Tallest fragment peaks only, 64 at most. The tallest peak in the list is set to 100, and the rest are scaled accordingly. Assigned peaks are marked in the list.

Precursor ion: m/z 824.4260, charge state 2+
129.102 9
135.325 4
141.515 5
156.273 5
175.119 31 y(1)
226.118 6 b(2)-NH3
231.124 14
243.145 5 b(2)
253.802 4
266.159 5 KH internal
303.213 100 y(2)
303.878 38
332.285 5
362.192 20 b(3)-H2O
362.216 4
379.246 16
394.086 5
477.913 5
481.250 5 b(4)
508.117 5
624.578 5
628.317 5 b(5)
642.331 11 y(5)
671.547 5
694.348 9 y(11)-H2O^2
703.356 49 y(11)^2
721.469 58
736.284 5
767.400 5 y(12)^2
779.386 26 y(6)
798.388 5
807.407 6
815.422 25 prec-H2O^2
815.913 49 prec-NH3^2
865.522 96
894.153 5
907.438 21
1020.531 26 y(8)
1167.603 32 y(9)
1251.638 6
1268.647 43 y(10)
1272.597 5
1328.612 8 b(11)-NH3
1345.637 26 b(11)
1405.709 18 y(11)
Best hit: NKHTFLQHHSDKR
Conf.: 99%
Calculated monoisotopic mass: 1646.8390 Da
Share of listed intensity explained: 60%
Neutral mass: 1646.837 Da
Residues whose order the peaks leave open: L6-Q7, H9-D11

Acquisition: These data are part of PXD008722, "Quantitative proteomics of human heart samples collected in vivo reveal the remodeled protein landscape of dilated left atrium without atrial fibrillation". Sample species: Homo sapiens. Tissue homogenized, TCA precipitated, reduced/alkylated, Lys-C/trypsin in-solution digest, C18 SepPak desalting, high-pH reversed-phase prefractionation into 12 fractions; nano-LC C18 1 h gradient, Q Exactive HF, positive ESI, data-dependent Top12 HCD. Recorded for this sample: material: right atrium biopsy; clinical group: mitral valve regurgitation; fraction: 12. Proteins were digested with trypsin. Fragmented by HCD.